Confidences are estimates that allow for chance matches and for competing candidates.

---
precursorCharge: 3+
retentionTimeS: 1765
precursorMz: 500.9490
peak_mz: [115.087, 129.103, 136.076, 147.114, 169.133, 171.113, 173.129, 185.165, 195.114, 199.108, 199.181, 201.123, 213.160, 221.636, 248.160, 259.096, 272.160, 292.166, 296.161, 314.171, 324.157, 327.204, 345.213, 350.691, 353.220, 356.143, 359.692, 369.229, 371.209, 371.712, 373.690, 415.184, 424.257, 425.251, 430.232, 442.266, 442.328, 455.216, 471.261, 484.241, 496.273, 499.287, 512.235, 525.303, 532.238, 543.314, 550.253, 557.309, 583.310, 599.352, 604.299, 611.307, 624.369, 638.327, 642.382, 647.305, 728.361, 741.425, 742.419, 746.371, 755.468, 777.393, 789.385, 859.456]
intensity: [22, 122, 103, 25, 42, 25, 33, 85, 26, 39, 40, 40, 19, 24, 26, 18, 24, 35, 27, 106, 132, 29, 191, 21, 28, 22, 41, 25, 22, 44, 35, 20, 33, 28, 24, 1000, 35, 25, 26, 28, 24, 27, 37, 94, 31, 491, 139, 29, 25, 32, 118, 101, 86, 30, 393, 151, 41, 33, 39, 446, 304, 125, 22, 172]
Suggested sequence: YKEEPVIVTPPTK, 99%
Formula: C70H113N15O21
Mass error: +1.1 ppm
Bonds covered: 10 of 12
Source protein: Spindle and kinetochore-associated protein 3 (SKA3, Q8IX90)
Residues: 182-194
Measured neutral mass: 1499.825 Da
Order not fixed by the main ion series: Y1-K2
Interpreted peaks: 147.114 -> y1, 248.160 -> y2, 345.213 -> y3, 442.266 -> y4, 221.636 -> y4++, 543.314 -> y5, 272.160 -> y5++, 642.382 -> y6, 755.468 -> y7, 292.166 -> b2, 550.253 -> b4, 647.305 -> b5, 324.157 -> b5++, 746.371 -> b6, 373.690 -> b6++, 859.456 -> b7, 430.232 -> b7++, 129.103 -> y1-H2O, 327.204 -> y3-H2O, 424.257 -> y4-H2O, 525.303 -> y5-H2O, 624.369 -> y6-H2O, 369.229 -> y7-H2O++, 532.238 -> b4-H2O, 728.361 -> b6-H2O, 171.113 -> int. TP-CO, 173.129 -> int. VT-CO, 185.165 -> int. VI-CO, 195.114 -> int. PP, 199.108 -> int. TP, 201.123 -> int. VT, 213.160 -> int. VI, 296.161 -> int. TPP, 356.143 -> int. EEP, 455.216 -> int. EEPV, 484.241 -> int. KEEP, 136.076 -> imm. Y

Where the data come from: This sample is of Homo sapiens origin. Fragmentation by HCD.